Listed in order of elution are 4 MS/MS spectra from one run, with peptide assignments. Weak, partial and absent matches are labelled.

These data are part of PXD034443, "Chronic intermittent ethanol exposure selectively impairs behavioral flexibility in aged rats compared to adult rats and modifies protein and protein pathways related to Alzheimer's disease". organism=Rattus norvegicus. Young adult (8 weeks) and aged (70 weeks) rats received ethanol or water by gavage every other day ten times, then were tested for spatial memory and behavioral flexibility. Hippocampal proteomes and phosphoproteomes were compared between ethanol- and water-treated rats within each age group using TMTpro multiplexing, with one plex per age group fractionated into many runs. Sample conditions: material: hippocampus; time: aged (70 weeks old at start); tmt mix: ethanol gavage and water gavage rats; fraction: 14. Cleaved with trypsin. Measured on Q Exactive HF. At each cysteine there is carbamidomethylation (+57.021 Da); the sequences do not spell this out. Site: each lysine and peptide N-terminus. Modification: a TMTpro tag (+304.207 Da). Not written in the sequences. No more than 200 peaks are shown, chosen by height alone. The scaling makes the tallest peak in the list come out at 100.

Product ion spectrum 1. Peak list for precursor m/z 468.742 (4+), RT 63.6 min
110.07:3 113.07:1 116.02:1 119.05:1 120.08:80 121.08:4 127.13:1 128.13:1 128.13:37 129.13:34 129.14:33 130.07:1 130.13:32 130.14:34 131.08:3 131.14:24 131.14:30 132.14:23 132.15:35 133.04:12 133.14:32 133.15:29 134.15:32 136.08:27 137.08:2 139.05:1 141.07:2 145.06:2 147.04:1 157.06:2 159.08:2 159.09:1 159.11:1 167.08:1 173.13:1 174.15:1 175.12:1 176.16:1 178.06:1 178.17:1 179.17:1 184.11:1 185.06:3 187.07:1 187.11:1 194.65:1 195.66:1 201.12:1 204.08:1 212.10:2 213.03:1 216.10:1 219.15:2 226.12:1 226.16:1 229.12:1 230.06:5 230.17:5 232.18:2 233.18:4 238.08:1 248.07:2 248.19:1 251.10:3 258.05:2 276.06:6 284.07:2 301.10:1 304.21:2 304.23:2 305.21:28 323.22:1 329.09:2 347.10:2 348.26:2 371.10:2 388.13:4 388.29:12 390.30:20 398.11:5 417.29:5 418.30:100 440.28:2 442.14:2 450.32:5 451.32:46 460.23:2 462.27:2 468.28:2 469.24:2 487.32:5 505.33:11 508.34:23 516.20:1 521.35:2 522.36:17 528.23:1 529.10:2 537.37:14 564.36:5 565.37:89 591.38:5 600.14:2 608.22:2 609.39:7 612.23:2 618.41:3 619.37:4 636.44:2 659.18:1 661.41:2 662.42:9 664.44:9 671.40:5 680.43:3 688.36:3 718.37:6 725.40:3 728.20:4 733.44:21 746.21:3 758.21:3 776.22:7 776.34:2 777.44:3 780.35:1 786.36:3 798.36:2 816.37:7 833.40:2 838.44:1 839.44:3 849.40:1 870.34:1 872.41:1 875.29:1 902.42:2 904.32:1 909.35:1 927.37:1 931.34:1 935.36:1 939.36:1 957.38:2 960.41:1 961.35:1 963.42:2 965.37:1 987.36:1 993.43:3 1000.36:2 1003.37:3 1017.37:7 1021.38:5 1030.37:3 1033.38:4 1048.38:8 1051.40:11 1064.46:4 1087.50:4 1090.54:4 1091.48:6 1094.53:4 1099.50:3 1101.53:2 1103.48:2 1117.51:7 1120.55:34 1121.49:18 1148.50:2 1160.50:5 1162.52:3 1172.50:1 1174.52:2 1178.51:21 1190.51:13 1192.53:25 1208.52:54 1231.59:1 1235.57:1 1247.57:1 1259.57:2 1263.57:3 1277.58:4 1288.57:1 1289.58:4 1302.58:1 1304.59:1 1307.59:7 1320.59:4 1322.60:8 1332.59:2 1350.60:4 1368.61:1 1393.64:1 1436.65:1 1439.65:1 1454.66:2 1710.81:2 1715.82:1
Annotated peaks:
- 418.30: b1
- 565.37: b2
- 120.08: imm. F
- 1208.52: y9
- 451.32: y1
- 128.13: tag reporter
- 132.15: tag reporter
- 129.13: tag reporter
- 130.14: tag reporter
- 129.14: tag reporter
- 133.14: tag reporter
- 130.13: tag reporter
- 134.15: tag reporter
- 131.14: tag reporter
- 133.15: tag reporter
- 305.21: intact tag
- 1192.53: b8
- 131.14: tag reporter
- 132.14: tag reporter
- 390.30: a1
- 1121.49: y8
- 522.36: y2
- 537.37: a2
- 1190.51: y9-18
- 133.04: imm. C(cam)
- 505.33: y2-17
- 662.42: y4-18
- 664.44: b3
- 1322.60: a10
- 816.37: y5-17
- 609.39: y3
- 1307.59: y10
- 591.38: y3-18
- 1350.60: b10
- 121.08: imm. F+i
- 1289.58: y10-18
- 1064.46: y7
- 680.43: y4
- 131.08: internal-AS-28
- 1263.57: b9
- 993.43: y6
- 1103.48: y8-18
- 636.44: a3
- 1332.59: b10-18
- 833.40: y5
- 1454.66: y11
- 1174.52: b8-18
- 159.08: internal-AS
- 141.07: internal-AS-18
- 145.06: internal-SG
- 226.16: y1^2
- 187.11: internal-VS
- 159.11: internal-VS-28
- 128.13: tag reporter
- 127.13: tag reporter
- 1235.57: a9
- 1436.65: y11-18
- 216.10: internal-SGA
Peptide: LFVSGACDASAK and a calcium ion in place of two protons (+37.947 Da), position not fixed by the fragments [90%]

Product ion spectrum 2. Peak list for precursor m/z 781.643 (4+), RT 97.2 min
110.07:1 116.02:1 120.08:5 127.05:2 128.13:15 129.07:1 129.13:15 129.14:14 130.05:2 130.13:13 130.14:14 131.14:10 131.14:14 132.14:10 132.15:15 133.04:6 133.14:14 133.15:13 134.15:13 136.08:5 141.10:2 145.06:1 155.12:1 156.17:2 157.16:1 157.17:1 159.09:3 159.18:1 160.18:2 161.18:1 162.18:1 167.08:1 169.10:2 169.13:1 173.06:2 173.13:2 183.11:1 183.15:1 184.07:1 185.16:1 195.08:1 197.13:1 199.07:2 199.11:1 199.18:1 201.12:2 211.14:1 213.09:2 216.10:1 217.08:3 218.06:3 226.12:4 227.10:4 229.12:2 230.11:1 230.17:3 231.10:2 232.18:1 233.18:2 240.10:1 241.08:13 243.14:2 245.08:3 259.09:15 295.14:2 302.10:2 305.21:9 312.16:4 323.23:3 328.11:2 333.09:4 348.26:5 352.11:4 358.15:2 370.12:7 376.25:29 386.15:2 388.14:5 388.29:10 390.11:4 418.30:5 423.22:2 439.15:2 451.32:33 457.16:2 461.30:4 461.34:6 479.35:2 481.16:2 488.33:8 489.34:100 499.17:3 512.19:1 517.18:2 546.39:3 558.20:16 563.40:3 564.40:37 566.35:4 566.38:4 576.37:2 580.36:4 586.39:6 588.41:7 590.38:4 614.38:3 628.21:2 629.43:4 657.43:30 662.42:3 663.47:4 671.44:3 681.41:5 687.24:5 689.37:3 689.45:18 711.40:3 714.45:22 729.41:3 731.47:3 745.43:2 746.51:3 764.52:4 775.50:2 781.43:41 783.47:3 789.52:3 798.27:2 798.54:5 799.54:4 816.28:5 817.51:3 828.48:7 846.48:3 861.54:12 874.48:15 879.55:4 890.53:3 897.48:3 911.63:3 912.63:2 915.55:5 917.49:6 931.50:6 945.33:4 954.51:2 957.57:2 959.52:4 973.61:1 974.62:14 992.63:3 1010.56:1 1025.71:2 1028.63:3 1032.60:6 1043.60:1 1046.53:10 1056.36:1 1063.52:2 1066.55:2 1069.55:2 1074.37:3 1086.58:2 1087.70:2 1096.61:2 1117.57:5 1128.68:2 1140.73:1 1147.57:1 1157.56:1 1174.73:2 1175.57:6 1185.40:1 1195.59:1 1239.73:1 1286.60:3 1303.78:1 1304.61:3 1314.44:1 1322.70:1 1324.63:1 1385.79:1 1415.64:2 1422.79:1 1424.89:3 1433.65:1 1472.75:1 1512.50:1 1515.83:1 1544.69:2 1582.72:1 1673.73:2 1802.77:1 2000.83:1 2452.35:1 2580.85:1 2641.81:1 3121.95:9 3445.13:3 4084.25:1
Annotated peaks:
- 489.34: b2
- 564.40: y2
- 451.32: y1
- 657.43: b4
- 376.25: b1
- 714.45: b5
- 558.20: internal-PAGCGD
- 259.09: internal-EE
- 128.13: tag reporter
- 129.13: tag reporter
- 132.15: tag reporter
- 874.48: b6
- 130.14: tag reporter
- 133.14: tag reporter
- 129.14: tag reporter
- 131.14: tag reporter
- 974.62: y6-18
- 134.15: tag reporter
- 133.15: tag reporter
- 241.08: internal-EE-18
- 130.13: tag reporter
- 861.54: y5-18
- 1046.53: b8
- 131.14: tag reporter
- 132.14: tag reporter
- 305.21: intact tag
- 370.12: internal-EEE-18
- 133.04: imm. C(cam)
- 461.34: a2
- 1175.57: b9
- 586.39: b3
- 931.50: b7
- 348.26: a1
- 388.14: internal-EEE
- 879.55: y5
- 764.52: y4
- 333.09: internal-CGD
- 390.11: internal-GCGD
- 663.47: y3
- 312.16: internal-ES[Dehydrated]I
- 226.12: internal-PAG
- 629.43: a4
- 846.48: a6
- 218.06: internal-GC
- 546.39: y2-18
- 245.08: internal-DE
- 746.51: y4-18
- 992.63: y6
- 1304.61: b10
- 1286.60: b10-18
- 217.08: internal-DT
- 328.11: internal-EES[Dehydrated]
- 1544.69: b12-18
- 302.10: internal-GDE
- 173.13: internal-TV-28
- 457.16: internal-EEES[Dehydrated]
- 1174.73: y8
- 169.10: internal-PA
- 1673.73: b13-18
- 173.06: internal-GD
- 1415.64: b11-18
- 231.10: internal-EE-28
- 201.12: internal-TV
- 199.07: internal-ES[Dehydrated]
- 1087.70: y7-18
- 517.18: internal-EEEE
- 386.15: internal-PAGC
- 229.12: internal-LD
- 141.10: internal-PA-28
- 1157.56: b9-18
- 1802.77: b14-18
- 211.14: internal-IP
- 1433.65: b11
- 183.11: internal-S[Dehydrated]I
- 2000.83: b16-18
- 1303.78: y9
- 129.07: internal-AG
- 1147.57: a9
- 145.06: internal-GD-28
- 183.15: internal-IP-28
- 155.12: internal-S[Dehydrated]I-28
Peptide: AIPAGCGDEEEEEEES[Dehydrated]ILDTVLK [35%]; or AIPAGCGDEEE[Dehydrated]EEEESILDTVLK [15%]; or AIPAGCGDEEEE[Dehydrated]EEESILDTVLK [15%]; or AIPAGCGDEEEEEEESILD[Dehydrated]TVLK [5%]; or none of these [30%]
These differ only in where the modification sits.

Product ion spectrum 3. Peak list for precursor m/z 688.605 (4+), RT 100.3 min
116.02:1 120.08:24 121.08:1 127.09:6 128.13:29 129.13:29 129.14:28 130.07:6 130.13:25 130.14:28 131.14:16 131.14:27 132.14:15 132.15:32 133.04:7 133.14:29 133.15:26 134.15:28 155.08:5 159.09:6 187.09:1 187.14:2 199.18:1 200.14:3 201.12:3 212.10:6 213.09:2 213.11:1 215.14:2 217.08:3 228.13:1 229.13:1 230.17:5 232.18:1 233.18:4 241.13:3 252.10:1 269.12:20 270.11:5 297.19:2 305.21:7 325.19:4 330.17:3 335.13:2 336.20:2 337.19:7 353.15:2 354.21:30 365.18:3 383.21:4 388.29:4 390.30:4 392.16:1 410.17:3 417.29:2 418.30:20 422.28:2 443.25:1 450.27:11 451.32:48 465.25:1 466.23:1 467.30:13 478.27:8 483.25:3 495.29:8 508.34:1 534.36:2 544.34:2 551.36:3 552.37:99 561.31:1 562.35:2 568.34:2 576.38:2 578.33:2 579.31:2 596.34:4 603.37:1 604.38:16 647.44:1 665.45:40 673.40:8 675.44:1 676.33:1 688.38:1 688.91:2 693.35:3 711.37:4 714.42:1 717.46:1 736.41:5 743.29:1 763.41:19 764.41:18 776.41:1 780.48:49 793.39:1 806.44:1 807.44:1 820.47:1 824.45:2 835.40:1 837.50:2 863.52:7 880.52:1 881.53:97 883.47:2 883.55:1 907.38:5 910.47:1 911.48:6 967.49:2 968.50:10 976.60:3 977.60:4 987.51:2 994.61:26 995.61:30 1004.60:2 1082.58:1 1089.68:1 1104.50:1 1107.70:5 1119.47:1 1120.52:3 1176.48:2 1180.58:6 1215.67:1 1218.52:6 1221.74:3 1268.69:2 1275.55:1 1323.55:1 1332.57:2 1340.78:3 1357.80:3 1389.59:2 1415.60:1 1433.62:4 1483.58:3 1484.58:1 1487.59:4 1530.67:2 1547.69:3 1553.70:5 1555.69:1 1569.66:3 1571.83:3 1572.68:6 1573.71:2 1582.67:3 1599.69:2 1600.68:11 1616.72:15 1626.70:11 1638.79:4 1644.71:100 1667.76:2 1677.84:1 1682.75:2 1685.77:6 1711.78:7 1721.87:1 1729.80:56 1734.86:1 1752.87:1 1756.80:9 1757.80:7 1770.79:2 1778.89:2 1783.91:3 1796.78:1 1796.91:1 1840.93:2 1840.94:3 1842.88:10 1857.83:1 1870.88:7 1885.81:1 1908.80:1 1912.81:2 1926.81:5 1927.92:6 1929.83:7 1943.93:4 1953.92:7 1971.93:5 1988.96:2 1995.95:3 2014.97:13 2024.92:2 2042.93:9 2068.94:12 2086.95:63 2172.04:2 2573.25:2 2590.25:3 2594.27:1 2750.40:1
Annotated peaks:
- 1644.71: b12
- 552.37: y2
- 881.53: y5
- 2086.95: b16
- 780.48: y4
- 451.32: y1
- 665.45: y3
- 132.15: tag reporter
- 995.61: y6+i
- 128.13: tag reporter
- 133.14: tag reporter
- 129.13: tag reporter
- 129.14: tag reporter
- 130.14: tag reporter
- 134.15: tag reporter
- 131.14: tag reporter
- 994.61: y6
- 133.15: tag reporter
- 130.13: tag reporter
- 120.08: imm. F
- 269.12: internal-GPN
- 418.30: b1
- 604.38: b2
- 131.14: tag reporter
- 132.14: tag reporter
- 1616.72: a12
- 2068.94: b16-18
- 1626.70: b12-18
- 1842.88: a14
- 968.50: b5
- 305.21: intact tag
- 863.52: y5-18
- 1953.92: b15-18
- 1870.88: b14
- 133.04: imm. C(cam)
- 212.10: internal-PN
- 1218.52: b7
- 911.48: b4
- 127.09: internal-GP-28
- 159.09: imm. W
- 1107.70: y7
- 1971.93: b15
- 736.41: a3
- 155.08: internal-GP
- 325.19: internal-PNI
- 390.30: a1
- 1433.62: b10
- 1943.93: a15
- 977.60: y6-18+i
- 976.60: y6-18
- 1783.91: y14
- 1221.74: y8
- 1357.80: y10-18
- 200.14: internal-NI-28
- 217.08: internal-TD
- 330.17: internal-LTD
- 1840.94: y15
- 1530.67: b11
- 534.36: y2-18
- 215.14: internal-LT
- 187.14: internal-LT-28
- 576.38: a2
- 121.08: imm. F+i
- 443.25: internal-ILTD
- 1089.68: y7-18
- 1275.55: b8
- 647.44: y3-18
- 228.13: internal-NI
- 1415.60: b10-18
- 213.11: internal-PN+i
Peptide: IWCFGPDGTGPNILTDITK with a calcium ion in place of two protons (+37.947 Da); the site is not settled [90%]

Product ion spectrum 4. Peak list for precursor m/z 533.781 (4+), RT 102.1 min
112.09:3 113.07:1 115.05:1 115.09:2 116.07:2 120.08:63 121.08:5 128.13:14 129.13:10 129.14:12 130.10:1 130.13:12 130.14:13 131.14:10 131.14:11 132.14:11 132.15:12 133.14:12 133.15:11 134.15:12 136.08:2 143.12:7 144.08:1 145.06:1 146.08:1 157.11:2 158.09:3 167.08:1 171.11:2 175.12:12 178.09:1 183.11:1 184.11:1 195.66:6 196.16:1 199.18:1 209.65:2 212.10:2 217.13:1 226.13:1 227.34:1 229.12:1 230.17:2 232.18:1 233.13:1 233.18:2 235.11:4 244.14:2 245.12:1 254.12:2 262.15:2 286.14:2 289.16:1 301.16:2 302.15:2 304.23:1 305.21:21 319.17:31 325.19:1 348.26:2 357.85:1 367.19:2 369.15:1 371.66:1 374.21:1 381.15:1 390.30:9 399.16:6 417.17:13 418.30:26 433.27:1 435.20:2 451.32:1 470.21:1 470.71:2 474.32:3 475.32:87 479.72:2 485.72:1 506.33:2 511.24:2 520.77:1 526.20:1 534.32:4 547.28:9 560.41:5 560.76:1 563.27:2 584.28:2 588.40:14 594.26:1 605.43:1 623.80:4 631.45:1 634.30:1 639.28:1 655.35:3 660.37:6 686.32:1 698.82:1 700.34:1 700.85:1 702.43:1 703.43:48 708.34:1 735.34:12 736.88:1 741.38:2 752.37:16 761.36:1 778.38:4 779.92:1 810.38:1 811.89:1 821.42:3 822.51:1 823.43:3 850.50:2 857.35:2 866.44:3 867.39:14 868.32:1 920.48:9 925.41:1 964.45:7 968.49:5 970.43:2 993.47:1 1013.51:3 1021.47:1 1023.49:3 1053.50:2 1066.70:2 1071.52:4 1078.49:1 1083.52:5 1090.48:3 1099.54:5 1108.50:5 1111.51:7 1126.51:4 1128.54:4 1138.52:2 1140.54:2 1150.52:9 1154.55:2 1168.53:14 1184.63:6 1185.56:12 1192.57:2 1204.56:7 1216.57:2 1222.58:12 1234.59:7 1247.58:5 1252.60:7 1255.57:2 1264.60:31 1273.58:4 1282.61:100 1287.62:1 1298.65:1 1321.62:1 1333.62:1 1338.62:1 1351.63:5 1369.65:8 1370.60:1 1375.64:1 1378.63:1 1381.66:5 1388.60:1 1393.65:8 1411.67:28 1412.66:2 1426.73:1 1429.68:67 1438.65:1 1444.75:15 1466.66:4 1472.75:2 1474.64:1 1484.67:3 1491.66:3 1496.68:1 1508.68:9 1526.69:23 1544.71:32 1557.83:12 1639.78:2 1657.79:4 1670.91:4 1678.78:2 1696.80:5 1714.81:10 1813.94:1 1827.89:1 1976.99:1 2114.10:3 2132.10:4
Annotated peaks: no assignments
Peptide: unassigned